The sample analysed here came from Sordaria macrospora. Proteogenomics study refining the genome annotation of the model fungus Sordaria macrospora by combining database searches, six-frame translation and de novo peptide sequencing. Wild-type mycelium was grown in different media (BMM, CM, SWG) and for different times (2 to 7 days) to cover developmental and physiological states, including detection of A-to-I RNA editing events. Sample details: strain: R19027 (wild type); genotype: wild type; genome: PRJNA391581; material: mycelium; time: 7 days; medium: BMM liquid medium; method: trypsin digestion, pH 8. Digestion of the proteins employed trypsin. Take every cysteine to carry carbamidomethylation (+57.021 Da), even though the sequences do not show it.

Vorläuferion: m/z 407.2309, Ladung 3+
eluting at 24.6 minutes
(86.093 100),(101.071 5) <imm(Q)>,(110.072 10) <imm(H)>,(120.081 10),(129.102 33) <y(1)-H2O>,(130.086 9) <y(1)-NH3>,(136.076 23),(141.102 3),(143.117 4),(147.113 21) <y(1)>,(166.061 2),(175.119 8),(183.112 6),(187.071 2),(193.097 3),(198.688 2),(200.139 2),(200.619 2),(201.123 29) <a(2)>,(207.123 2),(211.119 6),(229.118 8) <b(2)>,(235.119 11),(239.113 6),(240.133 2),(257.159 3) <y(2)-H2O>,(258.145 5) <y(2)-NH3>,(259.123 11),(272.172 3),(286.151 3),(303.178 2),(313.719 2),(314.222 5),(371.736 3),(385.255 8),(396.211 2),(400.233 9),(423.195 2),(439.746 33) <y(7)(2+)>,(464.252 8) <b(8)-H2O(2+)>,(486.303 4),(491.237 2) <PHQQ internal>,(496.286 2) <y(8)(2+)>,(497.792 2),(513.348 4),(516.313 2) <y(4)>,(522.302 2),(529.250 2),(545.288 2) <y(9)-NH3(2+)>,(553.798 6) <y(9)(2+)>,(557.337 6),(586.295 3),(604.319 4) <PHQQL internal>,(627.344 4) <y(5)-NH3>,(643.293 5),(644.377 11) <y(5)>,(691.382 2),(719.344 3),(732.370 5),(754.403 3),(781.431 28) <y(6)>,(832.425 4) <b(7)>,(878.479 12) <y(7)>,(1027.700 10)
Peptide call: IDLPHQQLQK
ID confidence: 99%
Mods: none
Monoisotopic mass: 1218.6721 Da
Precursor error: -1.0 ppm
Intensity explained: 45%
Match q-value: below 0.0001
Species: Sordaria macrospora